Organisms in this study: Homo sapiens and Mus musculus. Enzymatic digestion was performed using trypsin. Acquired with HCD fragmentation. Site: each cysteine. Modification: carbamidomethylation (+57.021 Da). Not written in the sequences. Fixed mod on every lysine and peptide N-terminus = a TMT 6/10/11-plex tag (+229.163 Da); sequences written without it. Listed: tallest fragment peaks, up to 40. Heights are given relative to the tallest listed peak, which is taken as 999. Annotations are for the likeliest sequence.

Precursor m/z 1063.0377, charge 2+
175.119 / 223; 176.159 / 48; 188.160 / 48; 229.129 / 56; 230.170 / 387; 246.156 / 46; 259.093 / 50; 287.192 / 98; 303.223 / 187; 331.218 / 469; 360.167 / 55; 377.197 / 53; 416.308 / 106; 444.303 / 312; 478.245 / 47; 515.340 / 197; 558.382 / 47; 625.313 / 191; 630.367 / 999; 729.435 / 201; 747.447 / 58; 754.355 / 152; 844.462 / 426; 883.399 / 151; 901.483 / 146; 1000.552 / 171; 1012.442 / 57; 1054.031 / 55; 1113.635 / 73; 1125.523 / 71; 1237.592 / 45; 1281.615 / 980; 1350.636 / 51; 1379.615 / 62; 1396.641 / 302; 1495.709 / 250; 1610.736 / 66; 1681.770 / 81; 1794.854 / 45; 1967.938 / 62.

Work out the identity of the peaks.
y1	175.119
y2	246.156
y3	377.197
y4	478.245
y5	625.313
y6	754.355
y7	883.399
y8	1012.442
y9	1125.523
y11	1281.615
y12	1396.641
y13	1495.709
y14	1610.736
y15	1681.770
y16	1794.854
b1	331.218
b2	444.303
b3	515.340
b4	630.367
b5	729.435
b6	844.462
b7	901.483
b8	1000.552
b9	1113.635
y2-NH3	229.129
y3-NH3	360.167
y12-NH3	1379.615
a1	303.223
a2	416.308
precursor-H2O++	1054.031
internal-EE	259.093
intact tag	230.170

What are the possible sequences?
TLADVN[Deamidated]GVIEEEFTMAR
Confidence in the match: 99%
Other possibilities: nothing close

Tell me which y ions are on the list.
y1, y2, y3, y4, y5, y6, y7, y8, y9, y11, y12, y13, y14, y15 and y16.

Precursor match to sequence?
theoretical_mz=1063.0379; error=-0.2 ppm.

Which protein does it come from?
Kinesin heavy chain isoform 5C (KIF5C, O60282, Homo sapiens), residues 572 to 588; number of other genes with the same peptide: 3.